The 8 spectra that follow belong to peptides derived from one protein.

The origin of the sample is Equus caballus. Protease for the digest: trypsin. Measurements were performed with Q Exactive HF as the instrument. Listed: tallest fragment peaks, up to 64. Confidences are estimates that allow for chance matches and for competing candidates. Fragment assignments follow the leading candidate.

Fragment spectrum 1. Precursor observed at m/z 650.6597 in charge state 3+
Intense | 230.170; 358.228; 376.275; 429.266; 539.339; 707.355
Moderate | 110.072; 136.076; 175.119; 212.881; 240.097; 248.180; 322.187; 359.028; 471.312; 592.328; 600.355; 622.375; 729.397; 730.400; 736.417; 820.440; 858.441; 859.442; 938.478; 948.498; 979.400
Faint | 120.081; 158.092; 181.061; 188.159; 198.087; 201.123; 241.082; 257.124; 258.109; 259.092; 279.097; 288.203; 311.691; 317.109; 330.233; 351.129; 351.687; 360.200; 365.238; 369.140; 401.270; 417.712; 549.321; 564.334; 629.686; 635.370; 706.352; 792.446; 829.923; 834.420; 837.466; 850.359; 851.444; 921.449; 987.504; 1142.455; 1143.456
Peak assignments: 376.275 y1, 539.339 y2, 358.228 b1, 429.266 b2, 592.328 b3, 707.355 b4, 820.440 b5, 948.498 b6, 622.375 y3-CH4SO, 736.417 y4-CH4SO, 851.444 y5-CH4SO, 938.478 y6-CH4SO, 330.233 a1, 401.270 a2, 564.334 a3, 792.446 a5, 279.097 internal YD, 317.109 internal SDN, 136.076 Imm-Y, 230.170 whole tag
Leading candidate: [TMT6plex]-QAYDLQSDNM[Oxidation]YK[TMT6plex]
Certainty: almost certain

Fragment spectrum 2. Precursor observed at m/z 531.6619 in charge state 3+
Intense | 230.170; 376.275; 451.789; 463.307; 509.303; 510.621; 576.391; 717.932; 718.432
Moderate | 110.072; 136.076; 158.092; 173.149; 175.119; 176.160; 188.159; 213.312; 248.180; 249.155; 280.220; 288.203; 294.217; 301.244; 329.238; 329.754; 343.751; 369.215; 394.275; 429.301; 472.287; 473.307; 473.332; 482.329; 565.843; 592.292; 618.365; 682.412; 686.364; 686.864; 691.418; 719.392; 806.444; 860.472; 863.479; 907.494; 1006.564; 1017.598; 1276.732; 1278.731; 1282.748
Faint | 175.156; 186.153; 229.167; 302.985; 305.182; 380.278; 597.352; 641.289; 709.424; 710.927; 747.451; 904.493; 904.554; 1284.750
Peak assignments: 376.275 y1, 463.307 y2, 576.391 y3, 691.418 y4, 806.444 y5, 907.494 y6, 1006.564 y7, 294.217 b1²⁺, 343.751 b2²⁺, 394.275 b3²⁺, 451.789 b4²⁺, 1017.598 b5, 509.303 b5²⁺, 565.843 b6²⁺, 230.170 whole tag
Leading candidate: [TMT6plex]-K[TMT6plex]VTDDISK[TMT6plex]
Certainty: almost certain

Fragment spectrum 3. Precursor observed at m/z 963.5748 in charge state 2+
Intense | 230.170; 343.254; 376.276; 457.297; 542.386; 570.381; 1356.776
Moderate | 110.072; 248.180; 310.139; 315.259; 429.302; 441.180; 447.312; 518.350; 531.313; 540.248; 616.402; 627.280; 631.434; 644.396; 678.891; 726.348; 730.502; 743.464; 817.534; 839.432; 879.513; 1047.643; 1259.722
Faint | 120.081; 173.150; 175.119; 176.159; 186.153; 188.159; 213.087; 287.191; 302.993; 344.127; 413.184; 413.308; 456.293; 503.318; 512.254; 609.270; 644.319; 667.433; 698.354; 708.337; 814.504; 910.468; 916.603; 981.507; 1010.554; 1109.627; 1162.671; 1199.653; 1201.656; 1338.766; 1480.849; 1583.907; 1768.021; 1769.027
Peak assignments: 376.276 y1, 447.312 y2, 518.350 y3, 631.434 y4, 730.502 y5, 817.534 y6, 916.603 y7, 1047.643 y8, 1162.671 y9, 1259.722 y10, 1356.776 y11, 678.891 y11²⁺, 1583.907 y13, 343.254 b1, 457.297 b2, 570.381 b3, 667.433 b4, 879.513 b6, 1010.554 b7, 1109.627 b8, 1338.766 y11-H2O, 315.259 a1, 429.302 a2, 542.386 a3, 213.087 internal PD, 310.139 internal PPD, 344.127 internal PDM, 441.180 internal PPDM, 540.248 internal PPDMV, 627.280 internal PPDMVS, 230.170 whole tag
Leading candidate: [TMT6plex]-INIPPDMVSVLAAK[TMT6plex]
Certainty: almost certain

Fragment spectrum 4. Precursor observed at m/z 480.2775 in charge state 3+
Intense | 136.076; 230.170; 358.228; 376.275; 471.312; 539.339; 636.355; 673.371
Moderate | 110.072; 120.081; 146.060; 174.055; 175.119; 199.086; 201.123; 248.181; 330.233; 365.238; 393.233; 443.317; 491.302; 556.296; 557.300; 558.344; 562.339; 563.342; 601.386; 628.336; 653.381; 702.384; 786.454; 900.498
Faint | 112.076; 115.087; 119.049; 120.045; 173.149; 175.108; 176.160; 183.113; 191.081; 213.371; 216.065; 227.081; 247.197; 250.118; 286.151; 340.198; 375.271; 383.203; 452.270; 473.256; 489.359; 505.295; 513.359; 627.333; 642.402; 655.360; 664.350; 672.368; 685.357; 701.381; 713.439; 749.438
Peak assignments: 376.275 y1, 539.339 y2, 653.381 y3, 358.228 b1, 471.312 b2, 558.344 b3, 673.371 b4, 786.454 b5, 900.498 b6, 636.355 y3-NH3, 749.438 y4-NH3, 655.360 b4-H2O, 330.233 a1, 443.317 a2, 183.113 internal LS-H2O, 201.123 internal LS, 136.076 Imm-Y, 230.170 whole tag
Leading candidate: [TMT6plex]-QLSDLNYK[TMT6plex]
Certainty: almost certain

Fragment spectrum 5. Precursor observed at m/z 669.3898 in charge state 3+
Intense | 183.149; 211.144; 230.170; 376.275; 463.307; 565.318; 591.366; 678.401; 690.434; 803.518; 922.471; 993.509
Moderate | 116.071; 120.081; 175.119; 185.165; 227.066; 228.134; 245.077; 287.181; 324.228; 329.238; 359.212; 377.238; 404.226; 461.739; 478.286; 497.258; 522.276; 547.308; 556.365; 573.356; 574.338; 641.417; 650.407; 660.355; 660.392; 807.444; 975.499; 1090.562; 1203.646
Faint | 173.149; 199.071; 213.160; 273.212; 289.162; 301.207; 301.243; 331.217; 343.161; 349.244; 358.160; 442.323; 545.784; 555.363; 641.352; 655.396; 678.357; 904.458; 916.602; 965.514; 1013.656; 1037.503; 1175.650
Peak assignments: 376.275 y1, 463.307 y2, 591.366 y3, 690.434 y4, 803.518 y5, 916.602 y6, 1013.656 y7, 377.238 b1, 478.286 b2, 565.318 b3, 678.401 b4, 807.444 b5, 922.471 b6, 993.509 b7, 1090.562 b8, 1203.646 b9, 573.356 y3-H2O, 574.338 y3-NH3, 287.181 y3-H2O²⁺, 547.308 b3-H2O, 660.392 b4-H2O, 904.458 b6-H2O, 975.499 b7-H2O, 349.244 a1, 650.407 a4, 965.514 a7, 1175.650 a9, 183.149 internal PI-CO, 185.165 internal IV-CO, 211.144 internal PI, 213.160 internal IV, 227.066 internal ED-H2O, 228.134 internal VQ, 245.077 internal ED, 324.228 internal PII, 358.160 internal IED, 120.081 Imm-F, 230.170 whole tag
Leading candidate: [TMT6plex]-FTSIEDAPIIVQSK[TMT6plex]
Certainty: almost certain

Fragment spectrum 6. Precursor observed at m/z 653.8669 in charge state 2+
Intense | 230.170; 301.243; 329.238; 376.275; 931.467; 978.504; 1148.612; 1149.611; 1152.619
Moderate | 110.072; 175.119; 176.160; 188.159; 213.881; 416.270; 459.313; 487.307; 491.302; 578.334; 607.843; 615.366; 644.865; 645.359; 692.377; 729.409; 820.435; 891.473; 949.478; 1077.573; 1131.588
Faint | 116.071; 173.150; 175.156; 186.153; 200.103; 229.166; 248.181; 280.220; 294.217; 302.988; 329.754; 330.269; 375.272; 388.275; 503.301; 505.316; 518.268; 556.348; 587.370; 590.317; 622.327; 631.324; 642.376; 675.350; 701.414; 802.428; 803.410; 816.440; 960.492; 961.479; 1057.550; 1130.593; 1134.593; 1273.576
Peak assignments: 376.275 y1, 491.302 y2, 578.334 y3, 692.377 y4, 820.435 y5, 891.473 y6, 978.504 y7, 329.238 b1, 416.270 b2, 487.307 b3, 615.366 b4, 729.409 b5, 816.440 b6, 931.467 b7, 675.350 y4-NH3, 802.428 y5-H2O, 803.410 y5-NH3, 960.492 y7-H2O, 961.479 y7-NH3, 301.243 a1, 388.275 a2, 459.313 a3, 587.370 a4, 701.414 a5, 644.865 prec-H2O²⁺, 645.359 prec-NH3²⁺, 200.103 internal AQ, 230.170 whole tag
Leading candidate: [TMT6plex]-VSAQNSDK[TMT6plex]
Certainty: almost certain

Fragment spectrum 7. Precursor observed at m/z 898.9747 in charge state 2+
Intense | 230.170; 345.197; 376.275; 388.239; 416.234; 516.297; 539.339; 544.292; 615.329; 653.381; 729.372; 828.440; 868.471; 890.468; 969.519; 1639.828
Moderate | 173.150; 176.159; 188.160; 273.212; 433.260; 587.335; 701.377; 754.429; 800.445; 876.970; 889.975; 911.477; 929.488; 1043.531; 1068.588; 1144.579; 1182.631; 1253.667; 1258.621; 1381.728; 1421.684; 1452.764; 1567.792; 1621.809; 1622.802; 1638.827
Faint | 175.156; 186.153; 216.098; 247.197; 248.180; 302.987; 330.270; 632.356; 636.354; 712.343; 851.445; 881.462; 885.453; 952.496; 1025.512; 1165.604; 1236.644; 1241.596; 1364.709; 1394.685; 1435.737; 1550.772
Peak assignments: 376.275 y1, 539.339 y2, 653.381 y3, 754.429 y4, 868.471 y5, 969.519 y6, 1068.588 y7, 1182.631 y8, 1253.667 y9, 1381.728 y10, 1452.764 y11, 345.197 b1, 416.234 b2, 544.292 b3, 615.329 b4, 729.372 b5, 828.440 b6, 929.488 b7, 1043.531 b8, 1144.579 b9, 1258.621 b10, 1421.684 b11, 636.354 y3-NH3, 851.445 y5-NH3, 952.496 y6-NH3, 1165.604 y8-NH3, 1236.644 y9-NH3, 1364.709 y10-NH3, 1435.737 y11-NH3, 712.343 b5-NH3, 911.477 b7-H2O, 1025.512 b8-H2O, 1241.596 b10-NH3, 388.239 a2, 516.297 a3, 587.335 a4, 701.377 a5, 800.445 a6, 889.975 prec-H2O²⁺, 890.468 prec-NH3²⁺, 216.098 internal TN, 230.170 whole tag
Leading candidate: [TMT6plex]-DAQANVTNTNYK[TMT6plex]
Certainty: almost certain

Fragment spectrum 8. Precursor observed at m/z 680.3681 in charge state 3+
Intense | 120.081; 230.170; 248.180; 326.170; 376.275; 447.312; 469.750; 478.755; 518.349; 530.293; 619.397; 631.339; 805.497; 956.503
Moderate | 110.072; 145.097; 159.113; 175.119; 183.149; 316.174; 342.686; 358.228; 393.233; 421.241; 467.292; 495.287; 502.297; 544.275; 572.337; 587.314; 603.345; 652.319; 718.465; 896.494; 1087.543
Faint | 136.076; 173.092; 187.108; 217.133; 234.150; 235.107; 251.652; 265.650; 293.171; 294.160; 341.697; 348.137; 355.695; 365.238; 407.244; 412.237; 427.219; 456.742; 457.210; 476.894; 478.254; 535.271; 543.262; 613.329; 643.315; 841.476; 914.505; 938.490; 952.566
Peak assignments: 376.275 y1, 447.312 y2, 518.349 y3, 619.397 y4, 718.465 y5, 805.497 y6, 952.566 y7, 393.233 b1, 530.293 b2, 265.650 b2²⁺, 631.339 b3, 316.174 b3²⁺, 841.476 b5, 421.241 b5²⁺, 956.503 b6, 478.755 b6²⁺, 1087.543 b7, 544.275 b7²⁺, 613.329 b3-H2O, 355.695 b4-H2O²⁺, 412.237 b5-H2O²⁺, 938.490 b6-H2O, 469.750 b6-H2O²⁺, 535.271 b7-H2O²⁺, 652.319 b9-H2O²⁺, 365.238 a1, 502.297 a2, 603.345 a3, 145.097 internal TA-CO, 159.113 internal SV-CO, 173.092 internal TA, 187.108 internal SV, 235.107 internal FS, 326.170 internal PLD, 427.219 internal TPLD, 457.210 internal PLDM, 110.072 Imm-H, 120.081 Imm-F, 136.076 Imm-Y, 230.170 whole tag
Leading candidate: [TMT6plex]-YHTPLDMFSVTAAK[TMT6plex]
Certainty: almost certain

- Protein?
  Nebulin (NEB, F6U1P4).